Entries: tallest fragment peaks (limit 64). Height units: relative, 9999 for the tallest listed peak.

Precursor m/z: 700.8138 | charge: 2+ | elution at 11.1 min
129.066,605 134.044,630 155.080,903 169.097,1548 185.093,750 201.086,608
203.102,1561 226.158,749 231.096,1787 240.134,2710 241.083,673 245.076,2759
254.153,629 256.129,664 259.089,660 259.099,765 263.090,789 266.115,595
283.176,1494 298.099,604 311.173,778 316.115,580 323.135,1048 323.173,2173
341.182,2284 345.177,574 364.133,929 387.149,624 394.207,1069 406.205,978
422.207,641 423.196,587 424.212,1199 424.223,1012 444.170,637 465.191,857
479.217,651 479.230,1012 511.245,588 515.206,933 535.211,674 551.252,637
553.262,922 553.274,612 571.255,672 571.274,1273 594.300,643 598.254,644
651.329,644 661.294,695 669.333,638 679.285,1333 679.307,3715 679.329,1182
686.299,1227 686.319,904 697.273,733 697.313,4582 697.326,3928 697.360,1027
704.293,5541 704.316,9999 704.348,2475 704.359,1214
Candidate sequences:
1. GAEEGPGVPAATTED: 99%
Molecular formula: C57H89N15O26
Monoisotopic mass: 1399.6103 Da
Precursor error: +1.9 ppm
Protein match: Piezo-type mechanosensitive ion channel component 1 (PIEZO1, Q92508)
Ion assignments:
129.066 b2
134.044 y1
240.134 int. PAA
245.076 y2-H2O
263.090 y2
311.173 int. GPGV
316.115 int. EEG
341.182 int. PAAT
345.177 int. AATT
364.133 y3
387.149 b4
444.170 b5
465.191 y4
571.274 int. PAATTE
598.254 b7
679.307 b8-H2O
686.299 y7-H2O
697.313 b8
704.316 y7

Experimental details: The sample originates from Homo sapiens. Sample details: run type: fraction series; strain: IHW09090; material: HLA-homozygous B lymphoblastoid cells; medium: RPMI with 15% fetal bovine serum and sodium pyruvate; extract: HLA-DQ-bound peptides (SPVL3 antibody affinity eluate); fraction: RP-HPLC fraction 16. Peptides analyzed as is, no protease digest. MS instrument: TripleTOF 5600.